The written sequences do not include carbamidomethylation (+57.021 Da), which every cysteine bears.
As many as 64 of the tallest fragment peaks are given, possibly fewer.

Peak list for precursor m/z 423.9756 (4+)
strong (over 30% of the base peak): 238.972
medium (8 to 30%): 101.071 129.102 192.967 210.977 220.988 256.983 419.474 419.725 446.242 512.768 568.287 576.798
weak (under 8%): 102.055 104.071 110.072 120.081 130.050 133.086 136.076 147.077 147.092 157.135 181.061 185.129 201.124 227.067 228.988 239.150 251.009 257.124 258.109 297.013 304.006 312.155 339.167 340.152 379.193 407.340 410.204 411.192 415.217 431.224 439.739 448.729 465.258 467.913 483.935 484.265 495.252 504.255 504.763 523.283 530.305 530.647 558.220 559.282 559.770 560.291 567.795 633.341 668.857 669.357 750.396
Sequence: QDLALQGAKERAHQQ (almost certain, 99%)
Formula: C70H117N25O24
Precursor mass error: +1.7 ppm
Matched intensity: 34%
Protein: Chromogranin-A (CHGA, P10645)
Location: 80-94
Residues whose order the peaks leave open: Q1-D2, G7-Q14
Interpreted peaks: 101.071 is a1 | 102.055 is immonium E | 110.072 is immonium H | 130.050 is y1-NH3 | 147.077 is y1 | 227.067 is b2-NH3 | 257.124 is y2-H2O | 258.109 is y2-NH3 | 339.167 is b3-H2O | 340.152 is b3-NH3 | 410.204 is b4-H2O | 411.192 is b4-NH3 | 419.474 is prec-H2O++++ | 419.725 is prec-H2O++++ isotope | 446.242 is y12+++ | 483.935 is y13+++ | 504.255 is y9-NH3++ | 512.768 is y9++ | 523.283 is b5-H2O | 567.795 is y10-H2O++ | 568.287 is y10-NH3++ | 576.798 is y10++ | 633.341 is y11++ | 668.857 is y12++ | 669.357 is b6

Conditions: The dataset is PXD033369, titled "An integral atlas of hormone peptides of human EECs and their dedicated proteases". This one is from Homo sapiens. The sample: genotype: wild type. Digestion protocol: none (no protease). Data acquired on Orbitrap Exploris 480.